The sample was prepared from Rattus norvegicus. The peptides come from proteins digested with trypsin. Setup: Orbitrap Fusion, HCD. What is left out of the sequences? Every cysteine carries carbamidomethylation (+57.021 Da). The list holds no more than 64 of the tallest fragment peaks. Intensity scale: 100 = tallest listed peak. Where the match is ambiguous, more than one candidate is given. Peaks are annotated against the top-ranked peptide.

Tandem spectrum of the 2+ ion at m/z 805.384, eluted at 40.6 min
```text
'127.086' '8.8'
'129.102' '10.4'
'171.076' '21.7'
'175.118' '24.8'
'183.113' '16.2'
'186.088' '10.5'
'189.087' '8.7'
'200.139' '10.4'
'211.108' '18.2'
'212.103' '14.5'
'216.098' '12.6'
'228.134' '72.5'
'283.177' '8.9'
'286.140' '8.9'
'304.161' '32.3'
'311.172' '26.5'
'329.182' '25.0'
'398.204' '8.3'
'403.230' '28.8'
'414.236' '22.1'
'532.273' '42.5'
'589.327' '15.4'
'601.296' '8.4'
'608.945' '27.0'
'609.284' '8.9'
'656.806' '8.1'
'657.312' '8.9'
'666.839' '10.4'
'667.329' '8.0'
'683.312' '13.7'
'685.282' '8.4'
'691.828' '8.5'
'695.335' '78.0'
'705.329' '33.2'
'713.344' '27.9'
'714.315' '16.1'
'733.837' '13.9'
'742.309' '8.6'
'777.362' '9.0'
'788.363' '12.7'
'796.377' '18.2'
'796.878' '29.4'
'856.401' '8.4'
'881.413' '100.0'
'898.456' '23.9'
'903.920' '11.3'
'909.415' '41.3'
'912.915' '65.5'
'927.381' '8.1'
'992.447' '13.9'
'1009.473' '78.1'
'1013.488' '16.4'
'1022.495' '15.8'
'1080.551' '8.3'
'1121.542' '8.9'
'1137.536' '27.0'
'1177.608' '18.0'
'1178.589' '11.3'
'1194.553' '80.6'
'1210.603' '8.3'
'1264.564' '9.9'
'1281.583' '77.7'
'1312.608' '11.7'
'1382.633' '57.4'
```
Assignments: 175.118 y1 +R, 304.161 y2 +E, 403.230 y3 +V, 532.273 y4 +E, 695.335 y5 +Y, 881.413 y6 +W, 1009.473 y7 +Q, 1137.536 y8 +Q, 1194.553 y9 +G, 1281.583 y10 +S, 1382.633 y11 +T, 228.134 b2 +LN, 329.182 b3 +T, 601.296 b6 +SGQ, 992.447 y7-17, 1264.564 y10-17, 683.312 y11-17^2, 211.108 b2-17, 311.172 b3-18, 398.204 b4-18, 200.139 a2, 796.377 prec-18^2, 171.076 TS-18 internal, 186.088 GQ internal, 189.087 TS internal, 216.098 NT internal, 796.878 prec-18^2+i
Peptide candidates:
1) LNTSGQQWYEVER (confidence 99%)
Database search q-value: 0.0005 | Cleavage: one end was not made by the enzyme | Order not shown by the fragments: L1-N2